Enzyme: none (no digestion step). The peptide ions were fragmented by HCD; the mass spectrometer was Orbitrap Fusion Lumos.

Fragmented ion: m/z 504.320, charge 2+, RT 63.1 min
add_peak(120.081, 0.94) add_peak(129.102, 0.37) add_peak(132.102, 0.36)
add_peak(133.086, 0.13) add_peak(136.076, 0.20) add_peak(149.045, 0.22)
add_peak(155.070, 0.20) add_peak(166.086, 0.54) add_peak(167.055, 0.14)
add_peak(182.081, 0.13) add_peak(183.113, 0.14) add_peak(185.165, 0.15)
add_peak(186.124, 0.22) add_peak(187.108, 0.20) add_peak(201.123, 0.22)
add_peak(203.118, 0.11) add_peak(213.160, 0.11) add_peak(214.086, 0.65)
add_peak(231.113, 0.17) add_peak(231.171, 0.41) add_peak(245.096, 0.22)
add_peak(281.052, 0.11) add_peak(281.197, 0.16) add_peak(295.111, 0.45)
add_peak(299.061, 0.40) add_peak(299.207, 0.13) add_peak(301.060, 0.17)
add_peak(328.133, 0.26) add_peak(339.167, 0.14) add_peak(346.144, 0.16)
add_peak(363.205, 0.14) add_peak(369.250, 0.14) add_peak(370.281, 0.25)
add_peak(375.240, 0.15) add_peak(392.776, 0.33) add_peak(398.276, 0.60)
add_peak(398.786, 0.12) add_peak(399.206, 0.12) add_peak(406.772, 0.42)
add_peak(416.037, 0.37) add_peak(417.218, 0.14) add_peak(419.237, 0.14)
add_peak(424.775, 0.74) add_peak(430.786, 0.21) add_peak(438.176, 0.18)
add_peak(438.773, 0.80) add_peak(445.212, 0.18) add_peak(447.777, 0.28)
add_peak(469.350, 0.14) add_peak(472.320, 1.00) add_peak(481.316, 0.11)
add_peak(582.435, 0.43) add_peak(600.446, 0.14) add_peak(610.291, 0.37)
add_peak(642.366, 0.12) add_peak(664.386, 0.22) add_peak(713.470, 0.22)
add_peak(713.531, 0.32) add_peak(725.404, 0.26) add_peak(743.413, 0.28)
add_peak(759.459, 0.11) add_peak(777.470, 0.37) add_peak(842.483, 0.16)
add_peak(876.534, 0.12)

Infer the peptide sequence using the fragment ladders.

The 2+ precursor ion, m/z 504.320, has neutral mass 1006.625 Da.

y series, read from the C-terminus, beginning at water plus a proton (19.018):
y1 132.102: +113.084 = L/I
y2 231.171: +99.069 = V
y? 600.446: +369.275 = a stretch of undetermined residues
y? 713.531: +113.085 = L/I
Interval from the last y ion to the full peptide (MH+): 294.10 = a gap that could be F + M(+15.99), or M + Y

b ions, from the N-terminus, starting at a proton (1.007):
b2 295.111: +294.104 = a gap that could be F + M(+15.99), or M + Y
b? 664.386: +369.275 = a stretch of undetermined residues
b? 777.470: +113.084 = L/I
b? 876.534: +99.064 = V
Interval from the last b ion to the full peptide (MH+ less H2O): 113.09 = L/I

Between the cleavages of b 664.386 and y 600.446, by the precursor mass: 256.19 = maybe K + K

That gives <294.104>L<256.19>LVL; these steps do not settle the rest. I and L are not distinguished.

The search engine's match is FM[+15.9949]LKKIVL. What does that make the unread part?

294.104: FM[+15.9949], 294.104 by calculation
256.19: KK, 256.190 by calculation
Calculated mass 1006.625 Da; observed 1006.625 Da.

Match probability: 0.99
Fragment annotation:
| m/z | ion |
|---|---|
| 472.320 | p-CH4SO++ |
| 120.081 | imm(F) |
| 438.773 | b7++ |
| 295.111 | b2 |
| 231.171 | y2 |
| 777.470 | b6 |
| 132.102 | y1 |
| 713.531 | y6 |
| 370.281 | int(LKK) |
| 664.386 | b5 |
| 713.470 | b6-CH4SO |
| 430.786 | y7++ |
| 231.113 | b2-CH4SO |
| 600.446 | y5 |
| 469.350 | int(KKIV) |
| 398.786 | y7-CH4SO++ |
| 876.534 | b7 |
| 759.459 | b6-H2O |
| 213.160 | y2-H2O |